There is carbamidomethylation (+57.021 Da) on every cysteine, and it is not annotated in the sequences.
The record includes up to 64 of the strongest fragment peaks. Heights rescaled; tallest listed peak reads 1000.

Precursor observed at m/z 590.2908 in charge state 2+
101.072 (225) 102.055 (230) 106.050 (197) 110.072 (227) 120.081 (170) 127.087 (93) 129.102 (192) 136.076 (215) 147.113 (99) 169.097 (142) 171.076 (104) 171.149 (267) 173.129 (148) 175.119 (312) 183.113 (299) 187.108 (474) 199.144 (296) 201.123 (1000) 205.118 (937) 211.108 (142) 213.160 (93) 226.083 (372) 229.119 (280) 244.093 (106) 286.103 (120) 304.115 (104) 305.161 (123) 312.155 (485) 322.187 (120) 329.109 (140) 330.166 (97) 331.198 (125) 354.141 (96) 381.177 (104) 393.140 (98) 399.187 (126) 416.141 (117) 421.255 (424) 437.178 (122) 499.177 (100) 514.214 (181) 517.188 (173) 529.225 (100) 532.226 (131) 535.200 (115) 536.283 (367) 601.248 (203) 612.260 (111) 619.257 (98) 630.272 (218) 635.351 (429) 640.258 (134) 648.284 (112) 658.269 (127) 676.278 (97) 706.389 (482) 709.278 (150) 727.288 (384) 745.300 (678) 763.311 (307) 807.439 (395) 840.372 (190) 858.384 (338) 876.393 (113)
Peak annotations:
- 106.05: y1 +S
- 205.12: y2 +V
- 229.12: b2 +EV
- 330.17: b3 +T
- 532.23: b5 +SD
- 619.26: b6 +S
- 676.28: b7 +G
- 763.31: b8 +S
- 876.39: b9 +I
- 187.11: y2-H2O
- 211.11: b2-H2O
- 312.16: b3-H2O
- 399.19: b4-H2O
- 514.21: b5-H2O
- 601.25: b6-H2O
- 658.27: b7-H2O
- 745.30: b8-H2O
- 858.38: b9-H2O
- 102.06: a1
- 201.12: a2
- 648.28: a7
- 171.15: internal-VV-CO
- 199.14: internal-VV
- 213.16: internal-IV
- 286.10: internal-TSD-H2O
- 304.12: internal-TSD
Suggested sequence: EVTSDSGSIVVS
Confidence in the match: very strong, 99%
Next best: -
Modifications: none
Molecular formula: C48H82N12O22
Monoisotopic mass: 1178.5667 Da
Share of listed intensity explained: 49%
Backbone bonds with an ion: 9 of 11
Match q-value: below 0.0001
Protein's organism: Homo sapiens
Precursor neutral mass: 1178.567 Da
Stretches of unproven order: E1-V2, S4-D5

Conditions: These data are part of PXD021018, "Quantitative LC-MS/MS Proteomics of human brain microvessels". Origin (species): Homo sapiens. Digest: trypsin. Spectra were acquired by HCD fragmentation; the instrument was Q Exactive HF.